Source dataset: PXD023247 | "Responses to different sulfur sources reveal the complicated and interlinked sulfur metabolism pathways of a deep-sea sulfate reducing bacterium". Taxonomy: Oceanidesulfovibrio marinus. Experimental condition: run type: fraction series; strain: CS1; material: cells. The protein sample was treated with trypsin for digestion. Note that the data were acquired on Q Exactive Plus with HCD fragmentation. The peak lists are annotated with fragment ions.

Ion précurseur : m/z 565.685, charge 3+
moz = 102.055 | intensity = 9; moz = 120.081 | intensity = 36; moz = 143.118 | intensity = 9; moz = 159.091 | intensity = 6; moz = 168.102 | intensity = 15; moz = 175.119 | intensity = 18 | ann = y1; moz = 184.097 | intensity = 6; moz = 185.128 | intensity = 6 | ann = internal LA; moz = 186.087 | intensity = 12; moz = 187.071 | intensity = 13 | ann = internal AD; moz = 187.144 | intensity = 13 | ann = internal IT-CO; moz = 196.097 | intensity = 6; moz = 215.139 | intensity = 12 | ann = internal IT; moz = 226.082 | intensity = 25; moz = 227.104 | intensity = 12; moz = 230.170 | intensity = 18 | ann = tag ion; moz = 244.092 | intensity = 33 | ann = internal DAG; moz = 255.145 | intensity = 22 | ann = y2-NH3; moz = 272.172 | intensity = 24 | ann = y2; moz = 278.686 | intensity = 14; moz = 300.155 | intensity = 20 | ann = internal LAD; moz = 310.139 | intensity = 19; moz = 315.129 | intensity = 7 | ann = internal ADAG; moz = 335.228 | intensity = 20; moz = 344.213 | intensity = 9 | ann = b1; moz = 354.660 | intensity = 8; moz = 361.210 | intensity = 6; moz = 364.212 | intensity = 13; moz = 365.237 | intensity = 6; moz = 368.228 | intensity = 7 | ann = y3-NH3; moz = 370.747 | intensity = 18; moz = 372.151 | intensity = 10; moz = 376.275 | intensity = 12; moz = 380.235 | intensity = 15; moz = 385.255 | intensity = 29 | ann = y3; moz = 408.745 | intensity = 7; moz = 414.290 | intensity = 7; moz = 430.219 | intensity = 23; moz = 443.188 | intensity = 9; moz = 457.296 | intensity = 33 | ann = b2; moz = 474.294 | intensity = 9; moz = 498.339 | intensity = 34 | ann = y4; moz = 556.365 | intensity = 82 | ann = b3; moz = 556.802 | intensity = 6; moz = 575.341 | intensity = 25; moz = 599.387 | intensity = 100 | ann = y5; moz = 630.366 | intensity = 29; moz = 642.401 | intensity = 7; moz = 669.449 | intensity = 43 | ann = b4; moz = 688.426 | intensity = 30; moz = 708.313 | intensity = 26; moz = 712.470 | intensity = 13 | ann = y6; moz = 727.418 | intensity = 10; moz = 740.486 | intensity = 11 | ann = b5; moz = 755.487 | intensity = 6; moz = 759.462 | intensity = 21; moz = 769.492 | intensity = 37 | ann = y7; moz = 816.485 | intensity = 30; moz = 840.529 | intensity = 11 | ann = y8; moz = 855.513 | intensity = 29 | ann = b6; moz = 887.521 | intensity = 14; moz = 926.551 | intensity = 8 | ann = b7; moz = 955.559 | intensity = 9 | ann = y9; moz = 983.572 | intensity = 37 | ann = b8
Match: (tmt)-NLVLADAGITILPR
ID confidence: 0.99
Runners-up: none in contention
Mods: a TMT 6/10/11-plex tag on the N-terminus | Chemical formula: C74[13C]4H136N19[15N]O21 | Bonds covered: 13 of 13 | Residues the ladder does not order: none